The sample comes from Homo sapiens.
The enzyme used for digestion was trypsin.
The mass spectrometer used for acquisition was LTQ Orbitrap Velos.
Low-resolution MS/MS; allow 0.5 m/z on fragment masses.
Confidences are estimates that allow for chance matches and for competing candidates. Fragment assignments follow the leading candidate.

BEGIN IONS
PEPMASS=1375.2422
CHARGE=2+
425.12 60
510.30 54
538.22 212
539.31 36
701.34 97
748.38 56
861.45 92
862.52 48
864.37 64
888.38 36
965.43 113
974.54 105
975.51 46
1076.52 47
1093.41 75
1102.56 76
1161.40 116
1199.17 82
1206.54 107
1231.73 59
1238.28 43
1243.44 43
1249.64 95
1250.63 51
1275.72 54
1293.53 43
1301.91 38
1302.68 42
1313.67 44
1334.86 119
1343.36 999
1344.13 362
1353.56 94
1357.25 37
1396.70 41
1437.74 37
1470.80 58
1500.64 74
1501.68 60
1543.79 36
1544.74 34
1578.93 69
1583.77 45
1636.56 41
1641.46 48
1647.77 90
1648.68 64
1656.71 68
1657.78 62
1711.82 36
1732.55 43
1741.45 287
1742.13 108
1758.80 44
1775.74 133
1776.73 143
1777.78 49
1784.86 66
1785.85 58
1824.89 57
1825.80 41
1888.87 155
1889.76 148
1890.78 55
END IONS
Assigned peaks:
701.34	y6
864.37	y7
965.43	y8
1093.41	y9
1206.54	y10
1353.56	y11
1500.64	y12
1647.77	y13
1775.74	y14
888.38	y14++
1888.87	y15
425.12	b4
538.22	b5
748.38	b7
861.45	b8
974.54	b9
1102.56	b10
1249.64	b11
1396.70	b12
1543.79	b13
1656.71	b14
1784.86	b15
1076.52	y9-NH3
1758.80	y14-NH3
510.30	a5
539.31	b5 M+1
862.52	b8 M+1
975.51	b9 M+1
1250.63	b11 M+1
1501.68	y12 M+1
1544.74	b13 M+1
1648.68	y13 M+1
1657.78	b14 M+1
1776.73	y14 M+1
1785.85	b15 M+1
1889.76	y15 M+1
Rank 1: ISSHIPLIIQFFM(ox)LQTYGQQLQK
Conf.: 99%
Molecular formula: C128H201N31O34S; Calculated mass: 2748.4673 Da; Error: +0.9 ppm; Matched intensity: 48%; Observed mass: 2748.470 Da